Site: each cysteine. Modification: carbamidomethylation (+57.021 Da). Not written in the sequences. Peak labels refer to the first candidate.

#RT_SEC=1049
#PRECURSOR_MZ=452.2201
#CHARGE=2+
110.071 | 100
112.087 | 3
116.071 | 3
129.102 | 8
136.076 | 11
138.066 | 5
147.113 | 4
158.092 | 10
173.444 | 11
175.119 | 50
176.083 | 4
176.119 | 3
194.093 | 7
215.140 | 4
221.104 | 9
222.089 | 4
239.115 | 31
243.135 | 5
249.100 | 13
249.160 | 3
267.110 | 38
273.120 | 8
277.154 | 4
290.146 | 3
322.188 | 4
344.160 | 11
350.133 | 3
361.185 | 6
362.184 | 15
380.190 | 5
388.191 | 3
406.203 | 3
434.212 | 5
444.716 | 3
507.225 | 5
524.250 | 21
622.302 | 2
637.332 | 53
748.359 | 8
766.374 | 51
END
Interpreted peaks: imm(H) = 110.071 | y5 = 637.332 | y6 = 766.374 | y1 = 175.119 | b2 = 267.110 | a2 = 239.115 | y4 = 524.250 | b3-H2O = 362.184 | b2-H2O = 249.100 | imm(Y) = 136.076 | y3-NH3 = 344.160 | y1-NH3 = 158.092 | y6-H2O = 748.359 | y2-NH3 = 273.120 | y3 = 361.185 | internal-EL = 243.135 | y4-NH3 = 507.225 | b3 = 380.190 | internal-EL-CO = 215.140 | internal-LY = 277.154 | internal-LY-CO = 249.160 | imm(R-NH3) = 112.087 | internal-YAD = 350.133 | y2 = 290.146
Peptide call: HELYADR
How sure: confident, 99%
Mass error: +1.1 ppm | Share of listed intensity explained: 86% | Protein match: Metallo-beta-lactamase domain protein (HMPREF0397_1738, D5REV3) | Protein positions: 106-112 | Observed mass: 902.426 Da

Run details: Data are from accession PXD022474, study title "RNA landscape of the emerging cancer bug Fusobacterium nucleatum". The sample was prepared from Fusobacterium nucleatum subsp. nucleatum ATCC 23726. Sample details: strain: ATCC 23726. Peptides were generated by digestion with trypsin. Acquisition: HCD on Orbitrap Fusion.